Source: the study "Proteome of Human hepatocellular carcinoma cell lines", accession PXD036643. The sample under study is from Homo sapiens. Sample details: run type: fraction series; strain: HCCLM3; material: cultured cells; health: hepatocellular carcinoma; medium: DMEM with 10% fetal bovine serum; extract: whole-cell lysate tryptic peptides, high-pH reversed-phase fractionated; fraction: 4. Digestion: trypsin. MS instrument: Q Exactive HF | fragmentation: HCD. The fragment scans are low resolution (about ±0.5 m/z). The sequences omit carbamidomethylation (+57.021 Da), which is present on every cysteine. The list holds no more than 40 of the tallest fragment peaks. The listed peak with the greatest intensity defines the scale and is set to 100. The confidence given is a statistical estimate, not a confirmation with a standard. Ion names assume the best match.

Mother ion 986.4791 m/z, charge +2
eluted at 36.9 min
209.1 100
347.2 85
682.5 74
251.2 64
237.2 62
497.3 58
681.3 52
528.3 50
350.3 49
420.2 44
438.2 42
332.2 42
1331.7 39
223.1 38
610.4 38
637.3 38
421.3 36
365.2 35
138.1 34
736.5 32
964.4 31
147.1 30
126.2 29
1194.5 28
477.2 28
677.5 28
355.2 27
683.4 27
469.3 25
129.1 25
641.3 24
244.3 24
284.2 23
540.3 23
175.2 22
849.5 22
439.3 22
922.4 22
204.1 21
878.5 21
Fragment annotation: a(2) = 209.1, b(3)-18 = 347.2, b(2) = 237.2, b(4) = 528.3, y(12) = 1331.7, b(3) = 365.2, y(9) = 964.4, y(1) = 147.1, y(11) = 1194.5, y(4) = 477.2, y(6) = 677.5, y(1)-18 = 129.1, b(5) = 641.3, b(9)(2+) = 540.3
Candidate: HVQYIHTEASESLCGLK
Estimated probability: 99%
Modified residues: only the fixed ones | Theoretical neutral mass: 1970.9520 Da | Mass error: -4.2 ppm | Backbone bonds with an ion: 10 of 16 | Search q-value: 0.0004 | Protein match: Metalloproteinase inhibitor 3 (TIMP3, P35625) | Precursor neutral mass: 1970.944 Da | Termini: one end was not made by the enzyme | Order not shown by the fragments: H1-V2, T7-E8, S10-E11, S12-L13, C14-L16